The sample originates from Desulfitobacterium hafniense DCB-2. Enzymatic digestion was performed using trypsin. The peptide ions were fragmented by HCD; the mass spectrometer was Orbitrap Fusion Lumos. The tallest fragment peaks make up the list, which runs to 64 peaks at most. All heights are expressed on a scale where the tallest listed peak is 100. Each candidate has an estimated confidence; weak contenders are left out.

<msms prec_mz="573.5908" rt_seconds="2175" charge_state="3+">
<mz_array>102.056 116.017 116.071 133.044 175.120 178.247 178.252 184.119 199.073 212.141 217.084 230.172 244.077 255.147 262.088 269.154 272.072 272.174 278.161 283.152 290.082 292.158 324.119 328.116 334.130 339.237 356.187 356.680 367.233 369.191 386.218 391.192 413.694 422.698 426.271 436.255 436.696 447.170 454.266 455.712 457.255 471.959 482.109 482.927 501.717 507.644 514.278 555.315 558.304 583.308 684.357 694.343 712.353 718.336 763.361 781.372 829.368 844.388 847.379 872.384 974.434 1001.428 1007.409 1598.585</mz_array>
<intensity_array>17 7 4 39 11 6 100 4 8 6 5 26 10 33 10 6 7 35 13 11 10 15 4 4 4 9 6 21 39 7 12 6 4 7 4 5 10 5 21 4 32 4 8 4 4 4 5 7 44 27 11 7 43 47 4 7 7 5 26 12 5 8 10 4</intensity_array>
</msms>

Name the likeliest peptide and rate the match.
- [TMT6plex]-HSEEC[Carbamidomethyl]EC[Carbamidomethyl]TANPR (prob. 0.99)

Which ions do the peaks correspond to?
* 102.056 = Imm-E
* 133.044 = Imm-C(cam)
* 175.120 = y1
* 184.119 = b1²⁺
* 199.073 = int(SE-H2O)
* 217.084 = int(SE)
* 230.172 = tag ion
* 244.077 = int(C[Carbamidomethyl]T-H2O)
* 255.147 = y2-NH3
* 262.088 = int(C[Carbamidomethyl]T)
* 272.072 = int(EC[Carbamidomethyl]-H2O)
* 272.174 = y2
* 283.152 = b3-H2O²⁺
* 290.082 = int(EC[Carbamidomethyl])
* 292.158 = b3²⁺
* 339.237 = a1
* 356.680 = b4²⁺
* 367.233 = b1
* 369.191 = y3-NH3
* 386.218 = y3
* 426.271 = a2
* 436.255 = b2-H2O
* 436.696 = b5²⁺
* 447.170 = int(C[Carbamidomethyl]TAN)
* 454.266 = b2
* 457.255 = y4
* 555.315 = a3
* 558.304 = y5
* 583.308 = b3
* 684.357 = a4
* 694.343 = b4-H2O
* 712.353 = b4
* 718.336 = y6
* 829.368 = y7-H2O
* 844.388 = a5
* 847.379 = y7
* 872.384 = b5
* 1001.428 = b6
* 1007.409 = y8

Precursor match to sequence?
Computed m/z 573.5856, giving +9.0 ppm error.

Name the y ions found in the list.
y1, y2, y3, y4, y5, y6, y7 and y8.

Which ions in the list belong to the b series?
b1, b2, b3, b4, b5 and b6.

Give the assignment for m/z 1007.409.
The ion y8 gives the peak at m/z 1007.409; it corresponds to the last 8 residues (CECTANPR), charge 1+.